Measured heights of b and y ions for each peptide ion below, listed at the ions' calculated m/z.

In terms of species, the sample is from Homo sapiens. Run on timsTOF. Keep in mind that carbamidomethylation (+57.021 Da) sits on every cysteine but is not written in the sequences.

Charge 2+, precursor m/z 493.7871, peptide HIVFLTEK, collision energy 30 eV
[736.424, 1000] [y6]
[497.287, 542] [b4]
[377.203, 481] [y3]
[490.287, 454] [y4]
[350.219, 449] [b3]
[849.508, 412] [y7]
[276.155, 407] [y2]
[251.150, 329] [b2]
[610.371, 319] [b5]
[637.356, 301] [y5]
[840.461, 213] [b7]
[711.419, 208] [b6]

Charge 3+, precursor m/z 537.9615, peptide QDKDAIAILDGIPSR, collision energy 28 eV
[644.336, 1000] [y6]
[742.373, 964] [b7]
[371.690, 659] [b7++]
[379.214, 550] [y7++]
[757.420, 527] [y7]
[542.288, 386] [b10++]
[855.457, 341] [b8]
[671.336, 327] [b6]
[487.215, 309] [b4]
[529.309, 232] [y5]
[558.252, 218] [b5]
[359.204, 209] [y3]
[870.504, 182] [y8]
[372.188, 146] [b3]

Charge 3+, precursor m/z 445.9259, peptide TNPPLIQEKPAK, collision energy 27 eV
[407.245, 1000] [y7++]
[560.840, 941] [y10++]
[443.298, 724] [y4]
[463.787, 700] [y8++]
[572.340, 680] [y5]
[512.313, 399] [y9++]
[595.332, 345] [b11++]
[700.399, 335] [y6]
[1023.620, 310] [y9]
[813.483, 266] [y7]
[926.567, 261] [y8]
[315.203, 246] [y3]
[764.430, 207] [b7]

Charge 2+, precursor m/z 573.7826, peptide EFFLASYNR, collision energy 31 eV
[277.118, 1000] [b2]
[870.447, 643] [y7]
[424.187, 628] [b3]
[723.378, 628] [y6]
[539.257, 518] [y4]
[610.294, 445] [y5]
[1017.515, 431] [y8]
[695.340, 212] [b6]